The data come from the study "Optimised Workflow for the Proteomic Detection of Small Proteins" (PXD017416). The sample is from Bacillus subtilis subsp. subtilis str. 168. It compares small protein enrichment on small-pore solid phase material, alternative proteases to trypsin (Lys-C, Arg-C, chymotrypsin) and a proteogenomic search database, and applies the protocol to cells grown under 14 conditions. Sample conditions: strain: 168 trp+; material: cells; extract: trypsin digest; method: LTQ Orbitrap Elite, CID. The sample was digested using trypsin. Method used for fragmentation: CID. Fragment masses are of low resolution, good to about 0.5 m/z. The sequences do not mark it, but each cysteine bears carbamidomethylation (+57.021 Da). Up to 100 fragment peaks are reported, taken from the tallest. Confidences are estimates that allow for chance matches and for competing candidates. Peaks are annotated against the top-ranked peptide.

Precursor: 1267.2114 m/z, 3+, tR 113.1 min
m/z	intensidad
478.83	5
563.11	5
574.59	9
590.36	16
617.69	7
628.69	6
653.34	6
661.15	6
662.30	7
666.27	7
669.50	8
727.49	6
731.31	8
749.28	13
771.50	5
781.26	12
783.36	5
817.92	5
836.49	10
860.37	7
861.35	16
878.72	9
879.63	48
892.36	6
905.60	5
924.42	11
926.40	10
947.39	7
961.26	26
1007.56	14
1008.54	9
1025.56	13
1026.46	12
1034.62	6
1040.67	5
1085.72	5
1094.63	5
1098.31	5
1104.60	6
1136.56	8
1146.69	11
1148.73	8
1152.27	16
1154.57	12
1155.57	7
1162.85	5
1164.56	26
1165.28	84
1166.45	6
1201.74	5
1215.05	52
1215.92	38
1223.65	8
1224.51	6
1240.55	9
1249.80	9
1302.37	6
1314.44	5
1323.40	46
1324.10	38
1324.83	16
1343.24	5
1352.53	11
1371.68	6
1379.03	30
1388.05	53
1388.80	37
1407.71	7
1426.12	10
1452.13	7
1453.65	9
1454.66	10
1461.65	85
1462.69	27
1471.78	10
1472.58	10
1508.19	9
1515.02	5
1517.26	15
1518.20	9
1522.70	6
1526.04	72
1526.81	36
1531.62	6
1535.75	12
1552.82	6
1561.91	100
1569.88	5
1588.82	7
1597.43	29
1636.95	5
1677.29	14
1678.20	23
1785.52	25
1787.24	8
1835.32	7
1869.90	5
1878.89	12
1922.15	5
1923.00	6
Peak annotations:
m/z 1561.91: y26^2+
m/z 1461.65: y24^2+
m/z 1165.28: y19^2+
m/z 1526.04: y25^2+
m/z 1388.05: y23^2+
m/z 1323.40: y22^2+
m/z 1597.43: y27^2+
m/z 961.26: y16^2+
m/z 1785.52: y30^2+
m/z 590.36: y5
m/z 1152.27: y29^3+
m/z 1517.26: y25-H2O^2+
m/z 1677.29: y28^2+
m/z 1025.56: b9
m/z 749.28: b7
m/z 1154.57: b10
m/z 1878.89: b16
m/z 1352.53: b12-H2O
m/z 836.49: y14^2+
m/z 1471.78: b13
m/z 1472.58: b13 13C
m/z 1453.65: b13-H2O
m/z 1136.56: b10-H2O
m/z 731.31: b7-H2O
m/z 860.37: b8-H2O
m/z 1155.57: b10 13C
m/z 1407.71: y12
m/z 905.60: y8
Best match: MVDTCAAEFESETPYFYSTYEEEN(deam)ESVVTDKK
Certainty: moderate